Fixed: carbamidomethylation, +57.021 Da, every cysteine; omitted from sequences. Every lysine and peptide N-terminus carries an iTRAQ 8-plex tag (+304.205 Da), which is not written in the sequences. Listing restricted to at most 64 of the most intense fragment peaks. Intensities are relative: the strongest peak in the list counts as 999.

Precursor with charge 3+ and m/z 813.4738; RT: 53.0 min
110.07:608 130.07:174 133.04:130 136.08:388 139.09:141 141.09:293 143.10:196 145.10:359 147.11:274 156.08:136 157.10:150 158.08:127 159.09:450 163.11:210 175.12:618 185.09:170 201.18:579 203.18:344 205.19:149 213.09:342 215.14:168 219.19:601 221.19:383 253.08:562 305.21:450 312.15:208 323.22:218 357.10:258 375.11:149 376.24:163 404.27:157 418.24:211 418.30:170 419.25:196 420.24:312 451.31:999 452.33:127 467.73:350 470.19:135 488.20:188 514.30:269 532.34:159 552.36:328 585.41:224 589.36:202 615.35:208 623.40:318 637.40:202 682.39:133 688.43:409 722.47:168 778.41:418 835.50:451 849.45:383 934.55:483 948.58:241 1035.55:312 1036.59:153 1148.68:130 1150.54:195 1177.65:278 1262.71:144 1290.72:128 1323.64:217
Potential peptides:
* NLGVFIGN[Deamidated]GIITPDVATK, probability 0.95
Chemical formula: C97[13C]14H184N26[15N]2O32 | Mass error: -1.9 ppm | Explained intensity: 26% | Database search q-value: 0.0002 | Species: Penaeus vannamei
Fragment matches: 451.31 is y1, 552.36 is y2, 623.40 is y3, 722.47 is y4, 934.55 is y6, 1148.68 is y8, 419.25 is b1, 532.34 is b2, 589.36 is b3, 688.43 is b4, 835.50 is b5, 948.58 is b6, 1177.65 is b9, 1290.72 is b10, 312.15 is internal PDV

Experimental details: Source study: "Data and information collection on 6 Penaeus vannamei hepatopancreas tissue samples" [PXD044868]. Organism(s): Penaeus vannamei. Shrimp (Penaeus vannamei) were injected with dsRNA against interferon regulatory factor (PvIRF) or control EGFP dsRNA, then infected with white spot syndrome virus 12 h later. Hepatopancreas was collected 12 h after infection, pooled into three subgroups per group, and profiled by iTRAQ quantitative proteomics. Sample details: material: hepatopancreas; treatment: white spot syndrome virus infection; time: 12 h post infection. Proteolysis was carried out with trypsin. MS instrument: Q Exactive HF.